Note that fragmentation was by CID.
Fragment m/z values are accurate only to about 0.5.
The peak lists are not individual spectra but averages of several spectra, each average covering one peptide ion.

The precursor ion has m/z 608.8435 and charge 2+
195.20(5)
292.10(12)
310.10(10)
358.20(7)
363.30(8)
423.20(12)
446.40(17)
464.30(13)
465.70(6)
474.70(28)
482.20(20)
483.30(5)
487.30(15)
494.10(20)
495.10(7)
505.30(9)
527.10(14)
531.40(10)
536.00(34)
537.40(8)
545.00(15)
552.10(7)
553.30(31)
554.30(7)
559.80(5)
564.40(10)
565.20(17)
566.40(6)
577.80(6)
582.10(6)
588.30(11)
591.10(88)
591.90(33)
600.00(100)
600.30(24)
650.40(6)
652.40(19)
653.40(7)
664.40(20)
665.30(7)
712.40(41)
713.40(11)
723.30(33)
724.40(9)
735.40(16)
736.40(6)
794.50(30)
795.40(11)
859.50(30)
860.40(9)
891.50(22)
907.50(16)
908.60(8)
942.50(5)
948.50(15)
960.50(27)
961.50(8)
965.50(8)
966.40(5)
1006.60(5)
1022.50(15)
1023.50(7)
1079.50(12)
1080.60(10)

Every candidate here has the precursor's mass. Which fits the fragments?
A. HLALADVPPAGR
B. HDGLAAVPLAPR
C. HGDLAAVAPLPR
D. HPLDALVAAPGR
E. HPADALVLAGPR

C, i.e. HGDLAAVAPLPR. Matched b and y ions by option: 3 for A, 12 for B, 15 for C, 1 for D and 2 for E.

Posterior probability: 99%
What each peak is: 195.20 [b2], 292.10 [b3-H2O], 310.10 [b3], 423.20 [b4], 464.30 [y4-H2O or b10-H2O++], 482.20 [y4], 483.30 [y4 isotope], 494.10 [b5], 495.10 [b5 isotope], 553.30 [y5], 554.30 [y5 isotope], 565.20 [b6], 600.00 [precursor-H2O++], 652.40 [y6], 653.40 [y6 isotope], 664.40 [b7], 665.30 [b7 isotope], 723.30 [y7], 724.40 [y7 isotope], 735.40 [b8], 736.40 [b8 isotope], 794.50 [y8], 795.40 [y8 isotope], 907.50 [y9], 908.60 [y9 isotope], 1022.50 [y10], 1023.50 [y10 isotope], 1079.50 [y11], 1080.60 [y11 isotope]